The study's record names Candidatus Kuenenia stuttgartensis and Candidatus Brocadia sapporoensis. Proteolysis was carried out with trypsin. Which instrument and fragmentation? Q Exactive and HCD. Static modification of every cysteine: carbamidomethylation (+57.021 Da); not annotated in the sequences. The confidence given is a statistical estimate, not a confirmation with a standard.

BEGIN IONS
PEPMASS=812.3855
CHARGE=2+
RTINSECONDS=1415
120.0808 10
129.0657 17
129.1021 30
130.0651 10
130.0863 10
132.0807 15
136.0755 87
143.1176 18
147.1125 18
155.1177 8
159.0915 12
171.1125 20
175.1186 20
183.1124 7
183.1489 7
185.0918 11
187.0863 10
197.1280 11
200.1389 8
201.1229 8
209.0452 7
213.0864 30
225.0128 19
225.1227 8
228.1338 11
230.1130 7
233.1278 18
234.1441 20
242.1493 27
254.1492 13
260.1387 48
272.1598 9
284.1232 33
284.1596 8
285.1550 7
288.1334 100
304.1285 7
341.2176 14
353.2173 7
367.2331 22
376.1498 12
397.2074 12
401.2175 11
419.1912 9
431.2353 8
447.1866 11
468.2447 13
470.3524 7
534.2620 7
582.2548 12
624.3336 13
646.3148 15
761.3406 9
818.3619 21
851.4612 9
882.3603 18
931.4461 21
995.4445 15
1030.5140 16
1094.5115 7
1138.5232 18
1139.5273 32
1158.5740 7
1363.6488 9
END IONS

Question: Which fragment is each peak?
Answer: 136.08 -> imm. Y, 284.12 -> internal PDA, 129.10 -> y1-H2O, 234.14 -> y2, 1138.52 -> b10-H2O, 233.13 -> a2, 147.11 -> y1, 341.22 -> internal LGVA, 624.33 -> y6, 468.24 -> y4, 397.21 -> y3, 376.15 -> b3, 228.13 -> internal GVA, 447.19 -> b4, 130.09 -> y1-NH3, 851.46 -> y8, 419.19 -> a4, 1363.65 -> y12, 285.16 -> internal NLG

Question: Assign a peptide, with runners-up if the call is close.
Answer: YPDAYYNLGVAYSK
Estimated probability: 0.99

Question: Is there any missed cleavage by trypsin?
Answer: Count: 0.

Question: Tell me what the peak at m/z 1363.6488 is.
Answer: The peak at m/z 1363.6488 is assigned to y12, which represents the last 12 residues (DAYYNLGVAYSK), charge 1+.

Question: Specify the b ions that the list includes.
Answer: b3 and b4.

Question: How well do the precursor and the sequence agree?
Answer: Compared with the calculated m/z (812.3881), the error amounts to -3.2 ppm.